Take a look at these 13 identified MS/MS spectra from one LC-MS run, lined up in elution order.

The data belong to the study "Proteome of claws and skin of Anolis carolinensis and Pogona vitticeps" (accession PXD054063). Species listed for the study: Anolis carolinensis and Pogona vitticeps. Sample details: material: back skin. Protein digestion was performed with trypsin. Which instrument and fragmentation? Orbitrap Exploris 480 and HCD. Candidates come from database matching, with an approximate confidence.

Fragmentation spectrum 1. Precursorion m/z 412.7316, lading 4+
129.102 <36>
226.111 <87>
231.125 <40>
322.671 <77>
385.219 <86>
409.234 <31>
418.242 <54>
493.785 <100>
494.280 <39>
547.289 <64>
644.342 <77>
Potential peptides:
- RVELSGPKHPEGVSR (probable)
Theoretical neutral mass: 1646.8853 Da | Precursor error: +7.3 ppm | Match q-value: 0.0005 | From protein: Septin-9 isoform X1 (SEPTIN9, A0A6J0T3T9) | Protein positions: 95-109 | Stretches of unproven order: R1-E3, L4-H9, G12-R15
Assignments: 322.671 y6^2, 385.219 b3, 418.242 y4, 493.785 b9-18^2, 494.280 b9-17^2, 547.289 y5, 644.342 y6

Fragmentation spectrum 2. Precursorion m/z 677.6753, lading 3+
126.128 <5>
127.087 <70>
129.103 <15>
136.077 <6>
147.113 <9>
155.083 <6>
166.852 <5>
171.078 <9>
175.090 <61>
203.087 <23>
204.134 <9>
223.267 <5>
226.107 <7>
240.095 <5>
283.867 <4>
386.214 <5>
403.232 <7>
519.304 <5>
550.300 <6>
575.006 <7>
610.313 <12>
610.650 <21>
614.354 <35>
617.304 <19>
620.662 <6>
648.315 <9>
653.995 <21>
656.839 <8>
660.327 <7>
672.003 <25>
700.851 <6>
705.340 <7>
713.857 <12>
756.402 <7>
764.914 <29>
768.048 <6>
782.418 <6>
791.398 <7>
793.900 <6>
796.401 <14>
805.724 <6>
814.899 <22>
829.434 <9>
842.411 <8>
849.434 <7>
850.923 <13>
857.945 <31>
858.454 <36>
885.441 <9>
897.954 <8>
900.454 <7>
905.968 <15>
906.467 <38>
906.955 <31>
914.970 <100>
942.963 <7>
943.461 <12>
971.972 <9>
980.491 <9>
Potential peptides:
- AMNGESVDGRQIRVDQAGK (confident)
Theoretical neutral mass: 2029.9963 Da | Precursor error: +3.8 ppm | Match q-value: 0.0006 | Stretches of unproven order: S6-D8, G9-D15, Q16-A17
Assignments: 129.103 y1-18, 147.113 y1, 175.090 a2, 203.087 b2, 204.134 y2, 403.232 y4, 610.313 y17^3, 610.650 y17^3+i, 614.354 y11^2, 653.995 y18^3, 672.003 p-17^3, 756.402 y7-17, 764.914 y14^2, 814.899 b15^2, 829.434 y15^2, 849.434 y16-17^2, 857.945 y16^2, 858.454 y16^2+i, 905.968 y17-18^2, 906.467 y17-17^2, 914.970 y17^2, 942.963 b18^2, 943.461 b18^2+i, 971.972 y18-17^2, 980.491 y18^2

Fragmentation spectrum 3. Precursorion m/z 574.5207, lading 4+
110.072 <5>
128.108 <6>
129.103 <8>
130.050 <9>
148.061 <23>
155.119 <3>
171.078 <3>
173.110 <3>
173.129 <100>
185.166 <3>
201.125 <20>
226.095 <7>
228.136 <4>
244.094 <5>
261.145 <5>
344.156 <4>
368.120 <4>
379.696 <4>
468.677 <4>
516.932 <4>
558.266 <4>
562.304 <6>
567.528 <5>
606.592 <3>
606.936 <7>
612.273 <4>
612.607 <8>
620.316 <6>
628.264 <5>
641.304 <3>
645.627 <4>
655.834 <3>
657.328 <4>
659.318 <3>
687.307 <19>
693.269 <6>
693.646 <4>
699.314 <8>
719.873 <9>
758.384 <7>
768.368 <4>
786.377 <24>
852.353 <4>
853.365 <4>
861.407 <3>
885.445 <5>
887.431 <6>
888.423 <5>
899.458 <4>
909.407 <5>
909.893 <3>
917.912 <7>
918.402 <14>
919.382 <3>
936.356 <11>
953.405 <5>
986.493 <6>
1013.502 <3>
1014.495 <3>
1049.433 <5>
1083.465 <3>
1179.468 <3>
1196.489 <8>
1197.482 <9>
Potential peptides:
- TVETRDGQVINETSHHDDLE (probable)
Theoretical neutral mass: 2294.0411 Da | Precursor error: +5.5 ppm | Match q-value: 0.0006 | Stretches of unproven order: T1-V2, E3-Q8, N11-E12, S14-H15, H16-D18
Assignments: 110.072 Imm-H, 130.050 y1-18, 148.061 y1, 173.129 a2, 201.125 b2, 228.136 QV internal, 244.094 NE internal, 261.145 y2, 368.120 HDD internal, 628.264 y5, 852.353 y7, 887.431 b8, 953.405 y8, 986.493 b9, 1179.468 y10-17, 1196.489 y10, 1197.482 y10+i

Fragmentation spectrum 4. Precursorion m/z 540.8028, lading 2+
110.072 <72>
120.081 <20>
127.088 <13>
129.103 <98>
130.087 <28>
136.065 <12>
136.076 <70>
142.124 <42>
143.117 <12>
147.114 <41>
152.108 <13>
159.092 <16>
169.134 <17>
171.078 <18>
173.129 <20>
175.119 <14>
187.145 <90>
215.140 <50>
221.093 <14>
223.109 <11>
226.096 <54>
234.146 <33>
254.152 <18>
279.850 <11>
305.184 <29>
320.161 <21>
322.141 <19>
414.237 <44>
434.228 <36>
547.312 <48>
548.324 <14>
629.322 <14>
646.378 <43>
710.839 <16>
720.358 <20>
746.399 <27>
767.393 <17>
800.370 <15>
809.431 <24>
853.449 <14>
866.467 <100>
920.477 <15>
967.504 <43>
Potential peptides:
- LTGYVIEASK (confident)
Theoretical neutral mass: 1079.5863 Da | Precursor error: +4.4 ppm | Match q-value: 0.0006 | From protein: Titin (TTN, A0ABM5EUM0) | Protein positions: 31741-31750 | Stretches of unproven order: G3-Y4
Assignments: 129.103 y1-18, 130.087 y1-17, 136.076 Imm-Y, 147.114 y1, 187.145 a2, 215.140 b2, 221.093 GY internal, 234.146 y2, 254.152 b3-18, 305.184 y3, 320.161 GYV internal, 322.141 TGY internal, 434.228 y4, 547.312 y5, 646.378 y6, 866.467 y8, 967.504 y9

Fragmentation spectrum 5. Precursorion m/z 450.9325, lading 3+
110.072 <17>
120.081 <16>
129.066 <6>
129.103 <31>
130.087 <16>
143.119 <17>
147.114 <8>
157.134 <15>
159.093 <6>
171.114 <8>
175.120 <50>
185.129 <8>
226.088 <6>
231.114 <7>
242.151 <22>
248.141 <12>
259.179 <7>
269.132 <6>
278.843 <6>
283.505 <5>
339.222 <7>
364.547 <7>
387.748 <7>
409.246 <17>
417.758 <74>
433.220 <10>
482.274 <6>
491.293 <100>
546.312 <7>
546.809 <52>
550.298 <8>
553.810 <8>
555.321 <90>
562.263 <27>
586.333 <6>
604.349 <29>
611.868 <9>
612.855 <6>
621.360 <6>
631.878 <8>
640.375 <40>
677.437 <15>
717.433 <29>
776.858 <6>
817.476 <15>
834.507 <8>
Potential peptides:
- AGLQFPVGRIHR (confident)
Theoretical neutral mass: 1349.7680 Da | Precursor error: +5.6 ppm | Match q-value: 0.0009 | Stretches of unproven order: P6-H11
Assignments: 110.072 Imm-H, 120.081 Imm-F, 129.066 b2, 143.119 GL-28 internal, 171.114 GL internal, 175.120 y1, 242.151 b3, 409.246 y7-17^2, 417.758 y7^2, 491.293 y8^2, 546.809 y9-17^2, 555.321 y9^2, 611.868 y10^2, 621.360 y5-17, 640.375 y11^2, 817.476 y7-17, 834.507 y7

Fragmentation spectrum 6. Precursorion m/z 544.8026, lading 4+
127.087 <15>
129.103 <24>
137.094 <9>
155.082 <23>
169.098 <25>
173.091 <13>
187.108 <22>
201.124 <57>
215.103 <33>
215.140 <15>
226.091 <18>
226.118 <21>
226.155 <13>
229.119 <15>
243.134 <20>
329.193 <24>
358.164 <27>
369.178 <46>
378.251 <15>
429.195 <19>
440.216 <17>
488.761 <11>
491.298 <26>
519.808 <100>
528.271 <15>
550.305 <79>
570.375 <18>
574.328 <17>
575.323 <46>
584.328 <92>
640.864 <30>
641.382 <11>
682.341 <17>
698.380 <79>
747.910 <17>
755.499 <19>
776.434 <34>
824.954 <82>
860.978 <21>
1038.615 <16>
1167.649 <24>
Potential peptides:
- VDIEAPGVDIEGPEGKIKGPR (probable)
Theoretical neutral mass: 2175.1535 Da | Precursor error: +12.7 ppm | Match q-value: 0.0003 | From protein: Neuroblast differentiation-associated protein AHNAK (AHNAK, A0ABM5F573) | Protein positions: 1385-1405 | Stretches of unproven order: V1-D2, I3-A5, P13-E14, G15-K16, I17-K18, G19-R21
Assignments: 127.087 PG-28 internal, 155.082 PG internal, 169.098 AP internal, 187.108 a2, 201.124 DI-28 internal, 215.103 b2, 215.140 IE-28 internal, 226.118 APG internal, 229.119 DI internal, 243.134 IE internal, 329.193 y3, 358.164 DIE internal, 369.178 PGVD internal, 378.251 y7^2, 491.298 y9^2, 519.808 y10^2, 528.271 b5, 550.305 y16^3, 570.375 y5, 575.323 y11-18^2, 584.328 y11^2, 640.864 y12^2, 682.341 b7, 698.380 y13^2, 747.910 y14^2, 755.499 y7, 776.434 y15^2, 824.954 y16^2, 1038.615 y10, 1167.649 y11

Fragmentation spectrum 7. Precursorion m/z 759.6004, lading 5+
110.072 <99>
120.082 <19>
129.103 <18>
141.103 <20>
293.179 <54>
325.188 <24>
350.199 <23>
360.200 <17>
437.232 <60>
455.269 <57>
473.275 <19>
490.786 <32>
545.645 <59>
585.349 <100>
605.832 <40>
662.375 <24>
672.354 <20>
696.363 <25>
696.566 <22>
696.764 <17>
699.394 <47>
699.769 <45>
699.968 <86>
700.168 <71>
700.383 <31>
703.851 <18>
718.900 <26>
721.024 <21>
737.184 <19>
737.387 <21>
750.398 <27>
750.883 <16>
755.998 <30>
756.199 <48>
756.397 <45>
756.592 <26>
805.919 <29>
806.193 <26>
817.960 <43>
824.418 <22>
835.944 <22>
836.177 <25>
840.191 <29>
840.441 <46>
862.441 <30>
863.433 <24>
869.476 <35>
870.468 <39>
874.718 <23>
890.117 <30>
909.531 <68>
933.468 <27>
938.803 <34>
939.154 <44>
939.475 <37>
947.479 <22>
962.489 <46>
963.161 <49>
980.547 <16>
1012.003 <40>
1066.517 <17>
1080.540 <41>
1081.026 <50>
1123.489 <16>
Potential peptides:
- IWHHTFYNELRVAPEEHPTLLTEAPLNPKANR (probable)
Theoretical neutral mass: 3792.9489 Da | Precursor error: +4.4 ppm | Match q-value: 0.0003 | Stretches of unproven order: I1-W2, H4-E15, P18-L20, T22-E23, P25-L26, P28-K29, A30-R32
Assignments: 110.072 Imm-H, 120.082 Imm-F, 293.179 y5^2, 325.188 PLN internal, 350.199 y6^2, 360.200 y3, 437.232 b3, 455.269 y8^2, 490.786 y9^2, 545.645 y15^3, 585.349 y5, 605.832 y11^2, 662.375 y12^2, 672.354 y29^5, 699.394 y6, 699.769 y30^5, 699.968 y30^5+i, 700.168 y30^5+2i, 755.998 p-18^5, 756.199 p-17^5, 756.397 p-17^5+i, 756.592 p-17^5+2i, 817.960 y15^2, 824.418 b20^3, 909.531 y8, 938.803 b23^3, 947.479 b15^2, 962.489 b24^3, 1012.003 b16^2, 1080.540 b17^2

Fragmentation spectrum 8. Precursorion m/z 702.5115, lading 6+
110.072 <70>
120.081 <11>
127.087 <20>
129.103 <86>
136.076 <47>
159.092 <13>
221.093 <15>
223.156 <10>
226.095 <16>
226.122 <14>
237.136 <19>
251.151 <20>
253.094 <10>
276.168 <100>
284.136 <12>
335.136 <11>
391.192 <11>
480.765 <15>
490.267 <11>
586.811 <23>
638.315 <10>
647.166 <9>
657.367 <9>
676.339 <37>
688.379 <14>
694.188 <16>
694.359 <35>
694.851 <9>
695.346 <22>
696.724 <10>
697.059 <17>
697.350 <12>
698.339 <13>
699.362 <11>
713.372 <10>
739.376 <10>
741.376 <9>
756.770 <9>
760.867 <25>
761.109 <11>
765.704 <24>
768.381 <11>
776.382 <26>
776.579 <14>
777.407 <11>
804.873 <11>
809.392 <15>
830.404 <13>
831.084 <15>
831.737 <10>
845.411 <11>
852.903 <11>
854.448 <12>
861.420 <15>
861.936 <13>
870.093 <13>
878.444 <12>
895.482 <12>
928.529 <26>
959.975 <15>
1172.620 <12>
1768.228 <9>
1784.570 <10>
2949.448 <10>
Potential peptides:
- YGNPWEKGRPEYMIPVHFYGHVQHDPDGVKWVDTR (probable)
Theoretical neutral mass: 4209.0068 Da | Precursor error: +4.4 ppm | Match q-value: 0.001 | From protein: Alpha-1,4 glucan phosphorylase (PYGM, A0A6J0UG01) | Protein positions: 186-220 | Stretches of unproven order: Y1-G2, P4-M13, P15-D25, P26-D27, G28-K30, T34-R35
Assignments: 110.072 Imm-H, 120.081 Imm-F, 136.076 Imm-Y, 159.092 Imm-W, 221.093 b2, 276.168 y2, 335.136 b3, 391.192 y3, 480.765 y8^2, 490.267 y4, 586.811 y10^2, 676.339 y5, 804.873 b13^2, 830.404 y21^3, 852.903 b14-17^2, 861.420 b14^2, 1172.620 y10

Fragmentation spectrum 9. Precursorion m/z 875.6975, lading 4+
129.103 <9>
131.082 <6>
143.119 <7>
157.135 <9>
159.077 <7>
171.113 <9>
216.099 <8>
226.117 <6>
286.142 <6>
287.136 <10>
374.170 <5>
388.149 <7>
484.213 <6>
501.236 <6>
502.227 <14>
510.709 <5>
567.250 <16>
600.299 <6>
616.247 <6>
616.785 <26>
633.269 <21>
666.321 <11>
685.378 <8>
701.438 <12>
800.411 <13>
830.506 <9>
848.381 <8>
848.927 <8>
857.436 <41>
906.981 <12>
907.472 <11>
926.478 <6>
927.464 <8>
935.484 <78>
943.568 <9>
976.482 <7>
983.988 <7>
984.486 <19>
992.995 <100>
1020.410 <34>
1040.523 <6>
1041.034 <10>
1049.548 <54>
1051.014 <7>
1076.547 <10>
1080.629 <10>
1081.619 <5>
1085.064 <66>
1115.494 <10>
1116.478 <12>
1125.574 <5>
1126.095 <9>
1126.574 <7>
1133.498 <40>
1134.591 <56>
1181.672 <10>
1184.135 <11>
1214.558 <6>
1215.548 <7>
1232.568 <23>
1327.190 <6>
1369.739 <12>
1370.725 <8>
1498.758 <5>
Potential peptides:
- SAQSQMSQGDLVVAIDGVNTEGMTHLEAQNKIK (probable)
Theoretical neutral mass: 3498.7083 Da | Precursor error: +15.0 ppm | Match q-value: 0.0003 | From protein: LIM domain-binding protein 3 isoform X1 (LDB3, A0A6J0ULN4) | Protein positions: 38-70 | Stretches of unproven order: S1-A2, S7-D10, G22-M23, L26-E27, A28-K33
Assignments: 129.103 y1-18, 131.082 a2, 143.119 VA-28 internal, 159.077 b2, 171.113 VA internal, 216.099 QS internal, 286.142 GDL internal, 287.136 b3, 374.170 b4, 388.149 SQGD internal, 484.213 b5-18, 502.227 b5, 616.247 b6-17, 633.269 b6, 685.378 y12^2, 701.438 y6, 800.411 y14^2, 848.927 y15-17^2, 857.436 y15^2, 906.981 y16^2, 926.478 y17-18^2, 935.484 y17^2, 943.568 y8, 983.988 y18-18^2, 984.486 y18-17^2, 992.995 y18^2, 1020.410 b10, 1040.523 y19-18^2, 1041.034 y19-17^2, 1049.548 y19^2, 1076.547 y20-17^2, 1080.629 y9, 1085.064 y20^2, 1115.494 b11-18, 1116.478 b11-17, 1125.574 y21-18^2, 1126.095 y21-17^2, 1133.498 b11, 1134.591 y21^2, 1181.672 y10, 1184.135 y22^2, 1214.558 b12-18, 1215.548 b12-17, 1232.568 b12, 1369.739 y12, 1498.758 y13

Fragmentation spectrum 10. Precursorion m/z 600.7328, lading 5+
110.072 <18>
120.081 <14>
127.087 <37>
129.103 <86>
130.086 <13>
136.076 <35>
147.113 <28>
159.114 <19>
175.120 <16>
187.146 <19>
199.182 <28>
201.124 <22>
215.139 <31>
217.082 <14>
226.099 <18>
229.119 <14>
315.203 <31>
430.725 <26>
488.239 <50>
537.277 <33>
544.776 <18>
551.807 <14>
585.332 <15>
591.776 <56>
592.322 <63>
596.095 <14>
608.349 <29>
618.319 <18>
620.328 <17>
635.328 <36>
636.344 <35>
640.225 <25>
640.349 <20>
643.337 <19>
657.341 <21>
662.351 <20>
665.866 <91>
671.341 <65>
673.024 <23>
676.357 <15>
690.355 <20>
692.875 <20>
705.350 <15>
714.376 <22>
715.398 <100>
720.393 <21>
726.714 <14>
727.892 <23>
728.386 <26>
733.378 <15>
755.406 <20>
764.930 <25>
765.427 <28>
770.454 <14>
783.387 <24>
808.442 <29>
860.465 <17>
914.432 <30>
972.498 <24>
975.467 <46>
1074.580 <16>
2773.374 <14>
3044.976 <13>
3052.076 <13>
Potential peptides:
- LTGMAFRVPTPNVSVVDLTC(+57.02)RLEKPAK (probable)
Theoretical neutral mass: 2998.6096 Da | Precursor error: +6.0 ppm | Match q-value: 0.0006 | Stretches of unproven order: L1-T2, G3-T10, P11-N12, T19-K24, P25-A26
Assignments: 120.081 Imm-F, 129.103 y1-18, 130.086 y1-17, 147.113 y1, 187.146 a2, 201.124 y2-17, 215.139 b2, 315.203 y3, 551.807 y9^2, 608.349 y10^2, 643.337 b12^2, 665.866 y11^2, 692.875 b13^2, 715.398 y12^2, 764.930 y13^2, 765.427 y13^2+i, 808.442 y14^2, 1074.580 b10

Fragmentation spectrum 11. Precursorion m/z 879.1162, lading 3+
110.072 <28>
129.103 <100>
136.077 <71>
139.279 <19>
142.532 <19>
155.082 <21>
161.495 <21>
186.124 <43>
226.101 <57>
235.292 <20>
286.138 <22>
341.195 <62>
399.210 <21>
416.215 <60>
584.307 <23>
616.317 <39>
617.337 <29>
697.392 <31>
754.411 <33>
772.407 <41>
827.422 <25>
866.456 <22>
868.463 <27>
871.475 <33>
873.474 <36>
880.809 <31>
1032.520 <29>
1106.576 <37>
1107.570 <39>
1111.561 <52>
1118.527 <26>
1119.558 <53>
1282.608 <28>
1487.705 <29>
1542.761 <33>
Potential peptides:
- (+42.01)-SGKTPAIGIDLGTTYSC(+57.02)VGVFQHGK (probable)
Theoretical neutral mass: 2634.3112 Da | Precursor error: +5.9 ppm | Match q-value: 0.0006 | From protein: Heat shock-related 70 kDa protein 2 (HSPA2, A0A6J0UB74) | Protein positions: 2-26 | Stretches of unproven order: S1-T4, P5-A6, I9-D10, L11-Y15, S16-C17, G19-V20, F21-Q22, H23-K25
Assignments: 110.072 Imm-H, 129.103 y1-18, 136.077 Imm-Y, 186.124 y2-18, 286.138 GID internal, 341.195 y3, 416.215 b4, 584.307 b6, 616.317 y5, 697.392 b7, 754.411 b8, 772.407 y7, 827.422 y15^2, 871.475 y8, 1118.527 y10

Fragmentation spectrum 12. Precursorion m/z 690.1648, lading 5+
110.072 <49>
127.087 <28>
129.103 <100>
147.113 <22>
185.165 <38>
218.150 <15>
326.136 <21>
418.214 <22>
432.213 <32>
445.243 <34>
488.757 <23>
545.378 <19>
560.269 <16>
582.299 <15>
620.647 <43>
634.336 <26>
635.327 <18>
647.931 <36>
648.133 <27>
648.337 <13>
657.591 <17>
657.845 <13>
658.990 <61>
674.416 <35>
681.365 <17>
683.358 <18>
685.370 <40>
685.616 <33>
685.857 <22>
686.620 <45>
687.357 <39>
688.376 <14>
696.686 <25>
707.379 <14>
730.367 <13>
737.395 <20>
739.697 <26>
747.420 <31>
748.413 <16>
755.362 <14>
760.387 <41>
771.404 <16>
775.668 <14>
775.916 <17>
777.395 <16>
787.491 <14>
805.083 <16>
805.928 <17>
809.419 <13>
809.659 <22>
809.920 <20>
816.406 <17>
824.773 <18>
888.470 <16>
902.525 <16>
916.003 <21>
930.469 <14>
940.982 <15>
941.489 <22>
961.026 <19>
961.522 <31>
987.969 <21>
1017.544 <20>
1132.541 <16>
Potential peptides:
- VIHDNFHIIEGLM(+15.99)TTVHAITATQKTVDGPSGK (probable)
Theoretical neutral mass: 3445.7664 Da | Precursor error: +6.2 ppm | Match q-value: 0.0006 | From protein: Glyceraldehyde-3-phosphate dehydrogenase (GAPDH, A0A6J0UNX2) | Protein positions: 161-192 | Stretches of unproven order: V1-H7, I9-V16, A18-A21, T22-Q23, T25-V26, G28-G31
Assignments: 110.072 Imm-H, 129.103 y1-18, 147.113 y1, 185.165 a2, 432.213 b7^2, 445.243 y5, 488.757 b8^2, 560.269 y6, 685.857 b12-18^2, 737.395 y15^2, 760.387 y8, 777.395 b21^3, 805.928 y16^2, 809.920 b14-18^2, 888.470 y9

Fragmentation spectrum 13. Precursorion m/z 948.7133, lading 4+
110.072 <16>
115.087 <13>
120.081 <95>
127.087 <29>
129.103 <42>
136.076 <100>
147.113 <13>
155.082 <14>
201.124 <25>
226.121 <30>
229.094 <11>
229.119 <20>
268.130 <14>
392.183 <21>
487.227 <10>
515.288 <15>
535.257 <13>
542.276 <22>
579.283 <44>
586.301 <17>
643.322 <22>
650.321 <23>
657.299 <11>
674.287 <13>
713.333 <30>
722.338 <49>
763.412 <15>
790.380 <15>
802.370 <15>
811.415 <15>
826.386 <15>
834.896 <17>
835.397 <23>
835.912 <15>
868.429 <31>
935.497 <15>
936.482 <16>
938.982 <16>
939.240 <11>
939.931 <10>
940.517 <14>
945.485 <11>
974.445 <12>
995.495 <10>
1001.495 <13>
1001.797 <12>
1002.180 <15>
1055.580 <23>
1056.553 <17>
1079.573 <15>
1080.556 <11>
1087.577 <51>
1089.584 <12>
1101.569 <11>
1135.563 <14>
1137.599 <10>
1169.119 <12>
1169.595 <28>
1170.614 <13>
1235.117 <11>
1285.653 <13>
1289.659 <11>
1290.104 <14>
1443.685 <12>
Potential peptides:
- DLYANNVMSGGTTMYPGIADRMQKEITALAPSTM(+15.99)K (probable)
Theoretical neutral mass: 3790.8038 Da | Precursor error: +5.3 ppm | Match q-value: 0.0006 | From protein: Actin alpha 1, skeletal muscle (ACTA1, G1K932) | Protein positions: 294-328 | Stretches of unproven order: D1-L2, A4-V7, M8-M14, P16-I26, T27-A28, P31-M34
Assignments: 129.103 y1-18, 136.076 Imm-Y, 147.113 y1, 201.124 a2, 229.119 b2, 392.183 b3, 515.288 y5-64, 579.283 y5, 650.321 y6, 674.287 b6-17, 763.412 y7, 790.380 b7, 935.497 y9, 945.485 y17-17^2, 1001.495 y28^3, 1055.580 y20-64^2, 1087.577 y20^2, 1169.119 y21^2